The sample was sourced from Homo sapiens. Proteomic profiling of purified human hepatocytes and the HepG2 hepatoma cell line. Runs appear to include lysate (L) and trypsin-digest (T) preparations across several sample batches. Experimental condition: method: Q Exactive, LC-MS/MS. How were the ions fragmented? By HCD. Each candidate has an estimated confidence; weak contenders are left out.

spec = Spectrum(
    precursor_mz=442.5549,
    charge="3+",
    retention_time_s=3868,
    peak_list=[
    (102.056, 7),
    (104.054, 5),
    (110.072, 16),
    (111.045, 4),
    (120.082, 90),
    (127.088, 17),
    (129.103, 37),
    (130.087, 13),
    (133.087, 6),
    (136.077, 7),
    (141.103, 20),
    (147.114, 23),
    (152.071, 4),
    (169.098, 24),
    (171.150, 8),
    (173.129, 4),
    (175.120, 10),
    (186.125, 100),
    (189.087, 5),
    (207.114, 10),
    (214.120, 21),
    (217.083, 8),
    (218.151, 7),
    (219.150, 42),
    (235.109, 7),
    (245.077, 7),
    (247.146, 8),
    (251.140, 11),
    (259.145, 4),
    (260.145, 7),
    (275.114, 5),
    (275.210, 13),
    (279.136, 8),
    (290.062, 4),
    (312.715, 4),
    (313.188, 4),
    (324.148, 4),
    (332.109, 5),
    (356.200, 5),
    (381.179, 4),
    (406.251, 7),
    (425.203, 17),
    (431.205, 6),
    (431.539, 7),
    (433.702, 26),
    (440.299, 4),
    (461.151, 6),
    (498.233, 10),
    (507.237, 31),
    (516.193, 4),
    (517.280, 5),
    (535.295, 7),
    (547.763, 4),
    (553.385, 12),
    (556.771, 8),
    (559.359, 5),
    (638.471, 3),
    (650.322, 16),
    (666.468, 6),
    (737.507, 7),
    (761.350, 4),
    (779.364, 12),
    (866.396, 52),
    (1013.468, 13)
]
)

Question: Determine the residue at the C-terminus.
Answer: K, that is, lysine.

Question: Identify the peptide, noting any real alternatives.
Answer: NVVFSEDEMKK
Confidence: confident, 99%
Lower-ranked matches: none in contention

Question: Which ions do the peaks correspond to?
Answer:
147.114,y1
275.210,y2
406.251,y3
535.295,y4
650.322,y5
779.364,y6
866.396,y7
433.702,y7(2+)
1013.468,y8
507.237,y8(2+)
556.771,y9(2+)
214.120,b2
313.188,b3
129.103,y1-H2O
130.087,y1-NH3
517.280,y4-H2O
259.145,y4-H2O(2+)
761.350,y6-H2O
381.179,y6-H2O(2+)
498.233,y8-H2O(2+)
547.763,y9-H2O(2+)
186.125,a2
189.087,internal SE-CO
207.114,internal FS-CO
217.083,internal SE
219.150,internal VF-CO
235.109,internal FS
245.077,internal ED
247.146,internal VF
260.145,internal MK
332.109,internal SED
461.151,internal SEDE
102.056,imm(E)
104.054,imm(M)
120.082,imm(F)

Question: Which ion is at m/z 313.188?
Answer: mz=313.188; ion=b3; description=the first 3 residues (NVV), charge 1+

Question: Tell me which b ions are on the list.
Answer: b2 and b3.

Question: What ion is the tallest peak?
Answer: The annotation at m/z 186.125 is a2, which stands for the first 2 residues (NV), charge 1+, minus CO.